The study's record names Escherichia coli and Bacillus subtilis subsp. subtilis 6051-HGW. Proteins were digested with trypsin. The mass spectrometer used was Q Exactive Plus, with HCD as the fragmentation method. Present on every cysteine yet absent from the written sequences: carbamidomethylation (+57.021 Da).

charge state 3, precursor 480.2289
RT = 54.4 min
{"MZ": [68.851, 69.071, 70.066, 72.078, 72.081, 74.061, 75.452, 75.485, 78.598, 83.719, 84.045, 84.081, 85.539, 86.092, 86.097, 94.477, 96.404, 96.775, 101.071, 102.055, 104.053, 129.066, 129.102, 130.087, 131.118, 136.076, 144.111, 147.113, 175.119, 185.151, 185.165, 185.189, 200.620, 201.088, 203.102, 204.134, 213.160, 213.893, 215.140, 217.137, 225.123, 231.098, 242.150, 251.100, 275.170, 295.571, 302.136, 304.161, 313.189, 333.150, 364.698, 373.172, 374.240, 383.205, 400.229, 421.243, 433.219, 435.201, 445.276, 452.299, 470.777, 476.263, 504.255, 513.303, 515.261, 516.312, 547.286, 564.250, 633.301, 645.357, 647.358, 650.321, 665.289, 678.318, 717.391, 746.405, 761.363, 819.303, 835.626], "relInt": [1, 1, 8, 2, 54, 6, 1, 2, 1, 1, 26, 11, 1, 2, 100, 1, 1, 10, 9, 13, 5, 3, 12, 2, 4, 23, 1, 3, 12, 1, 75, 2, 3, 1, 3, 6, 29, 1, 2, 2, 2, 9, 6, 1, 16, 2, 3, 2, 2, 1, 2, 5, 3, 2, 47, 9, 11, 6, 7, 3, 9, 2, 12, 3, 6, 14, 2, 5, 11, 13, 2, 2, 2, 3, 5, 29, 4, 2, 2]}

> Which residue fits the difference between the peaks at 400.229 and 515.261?
The spacing comes out at 115.032. That corresponds to aspartate (D), residue mass 115.027.

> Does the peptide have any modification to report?
No, there is none to report.

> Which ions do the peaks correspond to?
y1 +R 175.119; y3 +PQ 400.229; y3^2+ 200.620; y4 +D 515.261; y5 +Y 678.318; b3 +RFE 433.219; b4 +A 504.255; b5 +E 633.301; b6 +Q 761.363; y3-17 383.205; a4 476.263; immonium P 70.066; immonium E-18 84.045; immonium Q 101.071; immonium E 102.055; immonium Y 136.076

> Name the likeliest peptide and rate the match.
RFEAEQYDPQR
Probability: 99%
Probable co-eluting peptide: VLTEAAVAGK, charge 2, m/z 479.78; its peaks: y1 147.113; y2 204.134; b2 213.160; y3 275.170; y4 374.240; y5 445.276; y6 516.312; y7 645.357; y8 746.405